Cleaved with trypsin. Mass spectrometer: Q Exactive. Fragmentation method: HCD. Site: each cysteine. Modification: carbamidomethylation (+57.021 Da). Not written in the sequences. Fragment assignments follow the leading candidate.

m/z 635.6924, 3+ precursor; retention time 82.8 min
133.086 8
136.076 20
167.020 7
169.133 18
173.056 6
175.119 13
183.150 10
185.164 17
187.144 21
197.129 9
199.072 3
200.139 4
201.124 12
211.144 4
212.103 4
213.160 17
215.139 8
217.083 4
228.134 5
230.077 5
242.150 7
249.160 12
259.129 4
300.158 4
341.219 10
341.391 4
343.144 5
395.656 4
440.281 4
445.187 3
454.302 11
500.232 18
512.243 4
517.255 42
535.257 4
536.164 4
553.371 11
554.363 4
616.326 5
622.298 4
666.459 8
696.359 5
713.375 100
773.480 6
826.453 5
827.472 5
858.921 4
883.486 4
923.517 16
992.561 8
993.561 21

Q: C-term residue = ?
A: Arginine (R).

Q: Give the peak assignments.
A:
175.12,y1
517.26,y4
259.13,y4++
616.33,y5
713.38,y6
826.45,y7
923.52,y8
213.16,b2
454.30,b4
553.37,b5
666.46,b6
500.23,y4-NH3
696.36,y6-NH3
185.16,a2
169.13,int PV-CO
183.15,int PL-CO
197.13,int PV
200.14,int QV-CO
211.14,int PL
212.10,int PN
228.13,int QV
230.08,int ND
242.15,int LQ
341.22,int VLQ
343.14,int PNM

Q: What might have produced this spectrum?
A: LVLQVLNDSPLPVPNMR
ID confidence: secure

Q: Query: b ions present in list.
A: b2, b4, b5 and b6.

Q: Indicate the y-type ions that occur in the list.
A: y1, y4, y5, y6, y7 and y8.

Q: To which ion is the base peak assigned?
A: m/z 713.375 is y6: the last 6 residues (PVPNMR), charge 1+.